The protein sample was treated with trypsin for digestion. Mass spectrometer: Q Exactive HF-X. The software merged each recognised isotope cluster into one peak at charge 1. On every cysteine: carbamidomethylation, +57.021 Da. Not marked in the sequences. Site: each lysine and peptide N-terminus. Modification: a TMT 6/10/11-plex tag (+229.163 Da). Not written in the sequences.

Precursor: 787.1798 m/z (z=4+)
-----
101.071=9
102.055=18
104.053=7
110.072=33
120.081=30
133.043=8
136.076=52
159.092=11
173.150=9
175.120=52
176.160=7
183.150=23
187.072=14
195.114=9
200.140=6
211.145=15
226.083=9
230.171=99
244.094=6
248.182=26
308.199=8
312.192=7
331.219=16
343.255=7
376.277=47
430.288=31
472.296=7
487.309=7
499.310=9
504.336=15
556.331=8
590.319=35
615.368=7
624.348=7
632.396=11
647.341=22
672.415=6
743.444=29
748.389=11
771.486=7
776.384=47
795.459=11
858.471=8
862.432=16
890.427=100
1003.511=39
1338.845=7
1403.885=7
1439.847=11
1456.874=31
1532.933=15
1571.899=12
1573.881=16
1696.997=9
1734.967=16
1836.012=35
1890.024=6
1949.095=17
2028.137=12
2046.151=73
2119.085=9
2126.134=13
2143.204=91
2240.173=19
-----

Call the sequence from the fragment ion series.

The precursor is at m/z 787.1798, its charge is 4+, and its neutral mass is 3144.690 Da.

For the y series, read from the C-terminus and start from water plus a proton (19.018):
y1 175.120: +156.102 = R
y? 743.444: +568.324 = unidentified residues
y? 858.471: +115.027 = D
y? 1456.874: +598.403 = unidentified residues
y? 1571.899: +115.025 = D
y? 1734.967: +163.068 = Y
y? 1836.012: +101.045 = T
y? 1949.095: +113.083 = L/I
y? 2046.151: +97.056 = P
y? 2143.204: +97.053 = P
Step from the final y ion to the whole peptide (MH+): 1002.49 = unidentified residues

b-ion ladder, read starting at the N-terminus, from a single proton (1.007):
b1 331.219: +330.212 = T with the terminal +229.16
b2 430.288: +99.069 = V
b3 590.319: +160.031 = C(+57.02)
b4 647.341: +57.022 = G
b5 776.384: +129.043 = E
b6 890.427: +114.043 = N
b7 1003.511: +113.084 = L/I

So far the sequence reads TVCGENLPPLTYD(598.403 Da)D(568.324 Da)R, with masses in place of the unread parts. L = Leu or Ile.

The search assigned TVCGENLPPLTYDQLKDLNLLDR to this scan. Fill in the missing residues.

QLK[+229.1629] accounts for the 598.403 gap (calc. 598.401).
LNLLD accounts for the 568.324 gap (calc. 568.322).
Total: 3144.689 Da calculated, 3144.690 Da from the precursor.

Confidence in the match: 0.99
Identified fragments: y1 at 175.120; y6 at 743.444; y7 at 858.471; y10 at 1456.874; y11 at 1571.899; y12 at 1734.967; y13 at 1836.012; y14 at 1949.095; y15 at 2046.151; y16 at 2143.204; b1 at 331.219; b2 at 430.288; b3 at 590.319; b4 at 647.341; b5 at 776.384; b6 at 890.427; b7 at 1003.511; y10-NH3 at 1439.847; y15-H2O at 2028.137; a5 at 748.389; a6 at 862.432; internal-LP-CO at 183.150; internal-GE at 187.072; internal-PP at 195.114; internal-LP at 211.145; internal-EN-H2O at 226.083; internal-EN at 244.094; internal-LPP at 308.199; internal-PLT at 312.192; imm Q at 101.071; imm E at 102.055; imm C(cam) at 133.043; imm Y at 136.076; intact tag at 230.171